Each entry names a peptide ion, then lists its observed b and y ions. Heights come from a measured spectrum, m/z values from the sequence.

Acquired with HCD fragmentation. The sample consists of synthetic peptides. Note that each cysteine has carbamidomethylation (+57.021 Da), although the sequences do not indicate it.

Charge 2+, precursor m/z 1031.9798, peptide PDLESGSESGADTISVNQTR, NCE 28
175.119 (Intensität 13) (y1);
213.087 (Intensität 46) (b2);
276.167 (Intensität 12) (y2);
326.171 (Intensität 63) (b3);
404.225 (Intensität 11) (y3);
455.214 (Intensität 52) (b4);
518.268 (Intensität 57) (y4);
542.246 (Intensität 21) (b5);
599.267 (Intensität 11) (b6);
617.337 (Intensität 20) (y5);
686.299 (Intensität 11) (b7);
704.369 (Intensität 100) (y6);
815.342 (Intensität 22) (b8);
817.453 (Intensität 21) (y7);
902.374 (Intensität 14) (b9);
918.500 (Intensität 36) (y8);
959.395 (Intensität 6) (b10);
1030.432 (Intensität 14) (b11);
1033.527 (Intensität 32) (y9);
1104.564 (Intensität 14) (y10);
1145.459 (Intensität 14) (b12);
1161.586 (Intensität 47) (y11);
1246.507 (Intensität 7) (b13);
1248.618 (Intensität 55) (y12);
1359.591 (Intensität 16) (b14);
1377.661 (Intensität 24) (y13);
1464.693 (Intensität 17) (y14);
1521.714 (Intensität 27) (y15);
1608.746 (Intensität 39) (y16);
1737.789 (Intensität 9) (y17)

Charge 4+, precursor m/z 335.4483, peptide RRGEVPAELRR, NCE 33
157.108 (Intensität 11) (b2 2+);
166.114 (Intensität 4) (y2 2+);
175.119 (Intensität 75) (y1);
185.619 (Intensität 4) (b3 2+);
222.656 (Intensität 100) (y3 2+);
247.817 (Intensität 4) (y6 3+);
250.140 (Intensität 99) (b4 2+);
256.149 (Intensität 2) (b7 3+);
287.177 (Intensität 3) (y4 2+);
299.675 (Intensität 65) (b5 2+);
313.210 (Intensität 2) (b2);
322.696 (Intensität 16) (y5 2+);
331.220 (Intensität 1) (y2);
348.201 (Intensität 32) (b6 2+);
371.222 (Intensität 78) (y6 2+);
383.720 (Intensität 30) (b7 2+);
388.891 (Intensität 3) (b10 3+);
394.895 (Intensität 19) (y10 3+);
420.756 (Intensität 8) (y7 2+);
444.304 (Intensität 4) (y3);
448.241 (Intensität 34) (b8 2+);
499.274 (Intensität 4) (b4);
504.783 (Intensität 2) (b9 2+);
513.788 (Intensität 5) (y9 2+);
573.347 (Intensität 4) (y4);
598.342 (Intensität 6) (b5);
644.384 (Intensität 6) (y5);
695.395 (Intensität 2) (b6);
741.437 (Intensität 3) (y6);
766.432 (Intensität 3) (b7)

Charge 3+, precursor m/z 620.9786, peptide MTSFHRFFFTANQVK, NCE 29
147.113 (Intensität 20) (y1);
233.095 (Intensität 19) (b2);
246.181 (Intensität 11) (y2);
488.283 (Intensität 5) (y4);
527.750 (Intensität 4) (b8 2+);
559.320 (Intensität 12) (y5);
601.284 (Intensität 6) (b9 2+);
629.341 (Intensität 16) (y10 2+);
660.367 (Intensität 28) (y6);
687.327 (Intensität 6) (b11 2+);
697.870 (Intensität 34) (y11 2+);
771.404 (Intensität 26) (y12 2+);
807.436 (Intensität 20) (y7);
808.377 (Intensität 5) (b13 2+);
814.920 (Intensität 100) (y13 2+);
865.444 (Intensität 70) (y14 2+);
1054.493 (Intensität 3) (b8)

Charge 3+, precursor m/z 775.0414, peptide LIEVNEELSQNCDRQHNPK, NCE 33
147.113 (Intensität 13) (y1);
227.175 (Intensität 58) (b2);
244.166 (Intensität 36) (y2);
356.218 (Intensität 35) (b3);
358.208 (Intensität 19) (y3);
692.313 (Intensität 27) (y11 2+);
748.855 (Intensität 31) (y12 2+);
813.376 (Intensität 49) (y13 2+);
934.919 (Intensität 80) (y15 2+);
984.453 (Intensität 49) (y16 2+);
1040.479 (Intensität 41) (b17 2+);
1048.974 (Intensität 100) (y17 2+);
1383.618 (Intensität 14) (y11)

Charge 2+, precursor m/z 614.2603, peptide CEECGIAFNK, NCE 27
147.113 (Intensität 16) (y1);
261.156 (Intensität 45) (y2);
290.081 (Intensität 78) (b2);
405.202 (Intensität 2) (y7 2+);
408.224 (Intensität 47) (y3);
419.123 (Intensität 43) (b3);
479.261 (Intensität 79) (y4);
579.154 (Intensität 10) (b4);
592.345 (Intensität 11) (y5);
636.175 (Intensität 10) (b5);
649.367 (Intensität 46) (y6);
749.259 (Intensität 14) (b6);
809.397 (Intensität 60) (y7);
820.296 (Intensität 12) (b7);
938.440 (Intensität 100) (y8);
967.365 (Intensität 5) (b8);
1067.483 (Intensität 14) (y9);
1081.408 (Intensität 1) (b9)

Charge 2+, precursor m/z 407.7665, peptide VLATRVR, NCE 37
175.119 (Intensität 100) (y1);
213.160 (Intensität 44) (b2);
266.172 (Intensität 5) (y4 2+);
274.187 (Intensität 16) (y2);
284.197 (Intensität 4) (b3);
301.690 (Intensität 18) (y5 2+);
358.232 (Intensität 74) (y6 2+);
531.336 (Intensität 12) (y4);
541.346 (Intensität 37) (b5);
602.373 (Intensität 68) (y5);
715.457 (Intensität 21) (y6)

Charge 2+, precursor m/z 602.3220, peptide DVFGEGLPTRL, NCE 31
132.102 (Intensität 9) (y1);
215.103 (Intensität 33) (b2);
486.303 (Intensität 99) (y4);
599.388 (Intensität 12) (y5);
656.409 (Intensität 64) (y6);
785.452 (Intensität 25) (y7);
842.473 (Intensität 100) (y8);
989.541 (Intensität 54) (y9)

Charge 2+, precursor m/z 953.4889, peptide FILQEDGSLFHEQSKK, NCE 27
147.113 (Intensität 19) (y1);
261.160 (Intensität 56) (b2);
502.302 (Intensität 27) (b4);
619.341 (Intensität 20) (y5);
756.400 (Intensität 35) (y6);
766.871 (Intensität 20) (y13 2+);
823.413 (Intensität 100) (y14 2+);
880.436 (Intensität 18) (b15 2+);
1160.606 (Intensität 41) (y10);
1275.633 (Intensität 32) (y11);
1404.675 (Intensität 35) (y12)

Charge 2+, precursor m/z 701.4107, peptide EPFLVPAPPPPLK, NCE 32
147.113 (Intensität 2) (y1);
227.103 (Intensität 3) (b2);
260.197 (Intensität 1) (y2);
324.708 (Intensität 4) (y6 2+);
357.250 (Intensität 2) (y3);
360.226 (Intensität 1) (y7 2+);
374.171 (Intensität 6) (b3);
408.753 (Intensität 3) (y8 2+);
454.302 (Intensität 17) (y4);
458.287 (Intensität 1) (y9 2+);
487.255 (Intensität 12) (b4);
551.355 (Intensität 18) (y5);
586.324 (Intensität 7) (b5);
648.408 (Intensität 100) (y6);
719.445 (Intensität 6) (y7);
754.413 (Intensität 1) (b7);
816.498 (Intensität 78) (y8);
915.566 (Intensität 15) (y9);
1028.650 (Intensität 4) (y10);
1175.719 (Intensität 3) (y11)